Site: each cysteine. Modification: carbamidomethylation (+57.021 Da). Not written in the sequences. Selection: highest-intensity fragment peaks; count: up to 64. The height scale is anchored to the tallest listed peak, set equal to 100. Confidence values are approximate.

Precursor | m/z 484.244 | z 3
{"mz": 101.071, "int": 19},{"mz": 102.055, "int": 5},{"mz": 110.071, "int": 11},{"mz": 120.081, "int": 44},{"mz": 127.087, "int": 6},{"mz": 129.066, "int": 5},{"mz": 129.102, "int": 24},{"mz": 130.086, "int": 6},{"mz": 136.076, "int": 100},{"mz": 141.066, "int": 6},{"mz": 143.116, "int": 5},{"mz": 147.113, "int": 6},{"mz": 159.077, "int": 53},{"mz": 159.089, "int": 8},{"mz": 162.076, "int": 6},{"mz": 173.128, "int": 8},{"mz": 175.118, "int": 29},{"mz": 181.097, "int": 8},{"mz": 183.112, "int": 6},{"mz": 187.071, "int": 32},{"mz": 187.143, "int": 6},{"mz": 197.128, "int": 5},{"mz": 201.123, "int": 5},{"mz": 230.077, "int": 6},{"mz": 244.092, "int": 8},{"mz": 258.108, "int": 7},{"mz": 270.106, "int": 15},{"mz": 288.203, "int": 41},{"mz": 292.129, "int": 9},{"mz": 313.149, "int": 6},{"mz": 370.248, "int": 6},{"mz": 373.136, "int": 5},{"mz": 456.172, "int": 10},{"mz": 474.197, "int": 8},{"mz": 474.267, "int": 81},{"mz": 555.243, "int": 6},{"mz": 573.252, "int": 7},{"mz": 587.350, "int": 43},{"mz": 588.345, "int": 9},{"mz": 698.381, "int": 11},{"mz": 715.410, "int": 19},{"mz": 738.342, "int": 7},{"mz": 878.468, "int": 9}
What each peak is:
175.118 → y1 +R
288.203 → y2 +I
474.267 → y4 +GE
587.350 → y5 +I
715.410 → y6 +Q
878.468 → y7 +Y
187.071 → b2 +DA
244.092 → b3 +G
373.136 → b4 +E
573.252 → b6 +TV
698.381 → y6-NH3
456.172 → b5-H2O
555.243 → b6-H2O
159.077 → a2
129.066 → int(AG)
173.128 → int(TV-CO)
183.112 → int(TV-H2O)
201.123 → int(TV)
258.108 → int(AGE)
292.129 → int(YQ)
101.071 → Imm-Q
102.055 → Imm-E
136.076 → Imm-Y
Candidate peptides:
1. DAGETVYQIGEIR: secure
Formula: C62H99N17O23; Matched intensity: 73%; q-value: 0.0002; Precursor neutral mass: 1449.710 Da

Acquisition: Digestion enzyme: trypsin. Run on Q Exactive HF, fragmented with HCD.